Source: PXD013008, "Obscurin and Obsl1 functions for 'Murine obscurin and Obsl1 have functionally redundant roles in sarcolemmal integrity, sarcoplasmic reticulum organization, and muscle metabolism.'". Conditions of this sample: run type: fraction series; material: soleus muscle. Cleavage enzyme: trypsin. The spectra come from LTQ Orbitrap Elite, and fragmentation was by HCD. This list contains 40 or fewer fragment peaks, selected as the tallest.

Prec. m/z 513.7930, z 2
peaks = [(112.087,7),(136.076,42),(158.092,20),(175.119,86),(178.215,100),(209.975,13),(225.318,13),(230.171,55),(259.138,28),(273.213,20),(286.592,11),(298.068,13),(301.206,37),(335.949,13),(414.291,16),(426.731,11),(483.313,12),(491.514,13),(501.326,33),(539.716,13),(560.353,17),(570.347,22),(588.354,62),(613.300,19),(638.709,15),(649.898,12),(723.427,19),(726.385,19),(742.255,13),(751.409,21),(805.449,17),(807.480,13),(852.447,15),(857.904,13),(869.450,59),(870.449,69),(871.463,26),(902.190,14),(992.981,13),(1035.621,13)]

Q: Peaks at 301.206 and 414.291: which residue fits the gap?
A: Delta = 113.085; match: leucine or isoleucine (L/I) (residue mass 113.084).

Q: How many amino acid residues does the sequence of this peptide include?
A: Residue count: 7.

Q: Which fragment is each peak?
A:
* 175.119 = y(1)
* 613.300 = y(5)
* 726.385 = y(6)
* 301.206 = b(1)
* 414.291 = b(2)
* 501.326 = b(3)
* 588.354 = b(4)
* 751.409 = b(5)
* 158.092 = y(1)-NH3
* 259.138 = y(2)-NH3
* 483.313 = b(3)-H2O
* 570.347 = b(4)-H2O
* 273.213 = a(1)
* 723.427 = a(5)
* 112.087 = R-NH3 immonium
* 136.076 = Y immonium
* 230.171 = tag ion

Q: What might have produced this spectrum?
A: [TMT6plex]-ALSSYTR [0.99]

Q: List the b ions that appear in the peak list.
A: b1, b2, b3, b4 and b5.

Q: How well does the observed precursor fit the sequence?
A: Compared with the calculated m/z (513.7927), the error amounts to +0.6 ppm.

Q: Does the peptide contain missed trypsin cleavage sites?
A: None.

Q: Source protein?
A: Acetyl-CoA acetyltransferase, mitochondrial (Acat1, Q8QZT1), residues 212 to 218.